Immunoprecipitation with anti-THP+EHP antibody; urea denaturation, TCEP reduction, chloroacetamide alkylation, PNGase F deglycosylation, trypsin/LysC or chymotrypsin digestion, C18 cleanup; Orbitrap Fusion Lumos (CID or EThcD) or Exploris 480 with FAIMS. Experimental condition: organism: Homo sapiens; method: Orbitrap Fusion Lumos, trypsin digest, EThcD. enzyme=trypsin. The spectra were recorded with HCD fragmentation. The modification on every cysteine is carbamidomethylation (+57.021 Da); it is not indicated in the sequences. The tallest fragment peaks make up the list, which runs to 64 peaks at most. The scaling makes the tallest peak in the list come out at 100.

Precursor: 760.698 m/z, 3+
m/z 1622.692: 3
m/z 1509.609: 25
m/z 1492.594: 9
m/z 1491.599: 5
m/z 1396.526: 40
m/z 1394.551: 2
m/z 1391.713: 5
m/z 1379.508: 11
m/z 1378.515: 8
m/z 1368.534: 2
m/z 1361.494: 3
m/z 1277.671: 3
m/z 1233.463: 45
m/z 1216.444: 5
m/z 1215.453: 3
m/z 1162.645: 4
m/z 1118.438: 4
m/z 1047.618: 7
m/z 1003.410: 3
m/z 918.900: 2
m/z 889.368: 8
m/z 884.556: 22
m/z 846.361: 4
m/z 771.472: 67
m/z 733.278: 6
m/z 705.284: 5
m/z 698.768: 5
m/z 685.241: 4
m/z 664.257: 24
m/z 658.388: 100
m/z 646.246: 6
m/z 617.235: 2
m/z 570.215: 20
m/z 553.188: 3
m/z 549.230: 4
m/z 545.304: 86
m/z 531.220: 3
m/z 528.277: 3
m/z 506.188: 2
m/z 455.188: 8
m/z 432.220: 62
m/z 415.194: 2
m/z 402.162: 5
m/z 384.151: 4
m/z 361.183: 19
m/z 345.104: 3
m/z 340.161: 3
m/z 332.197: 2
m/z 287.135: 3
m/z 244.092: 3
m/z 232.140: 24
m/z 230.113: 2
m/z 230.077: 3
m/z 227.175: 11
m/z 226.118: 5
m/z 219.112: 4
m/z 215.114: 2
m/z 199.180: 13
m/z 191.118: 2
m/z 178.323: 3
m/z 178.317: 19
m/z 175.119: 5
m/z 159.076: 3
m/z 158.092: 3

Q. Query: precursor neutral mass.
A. M = (m/z − 1.00728) × 3 = 2279.072 Da.

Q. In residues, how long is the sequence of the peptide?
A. Length: 21 residues.

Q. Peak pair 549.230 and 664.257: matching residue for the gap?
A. A residue mass of 115.027, that of aspartate (D), matches the observed gap of 115.027.

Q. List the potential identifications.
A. {"TGAGDFDPQNDDYLILLAEGR": "99%"}

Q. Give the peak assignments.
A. [(175.119, "y1"), (232.140, "y2"), (361.183, "y3"), (432.220, "y4"), (545.304, "y5"), (658.388, "y6"), (771.472, "y7"), (884.556, "y8"), (1047.618, "y9"), (1162.645, "y10"), (1277.671, "y11"), (1391.713, "y12"), (159.076, "b2"), (230.113, "b3"), (287.135, "b4"), (402.162, "b5"), (549.230, "b6"), (664.257, "b7"), (889.368, "b9"), (1003.410, "b10"), (1118.438, "b11"), (1233.463, "b12"), (1396.526, "b13"), (1509.609, "b14"), (1622.692, "b15"), (158.092, "y1-NH3"), (215.114, "y2-NH3"), (415.194, "y4-NH3"), (528.277, "y5-NH3"), (384.151, "b5-H2O"), (531.220, "b6-H2O"), (646.246, "b7-H2O"), (1215.453, "b12-H2O"), (1216.444, "b12-NH3"), (1378.515, "b13-H2O"), (1379.508, "b13-NH3"), (1491.599, "b14-H2O"), (1492.594, "b14-NH3"), (1368.534, "a13"), (199.180, "int. LI-CO"), (226.118, "int. PQ"), (227.175, "int. LI"), (230.077, "int. ND"), (244.092, "int. AGD"), (340.161, "int. PQN"), (345.104, "int. NDD"), (455.188, "int. DPQN"), (570.215, "int. PQNDD"), (733.278, "int. PQNDDY")]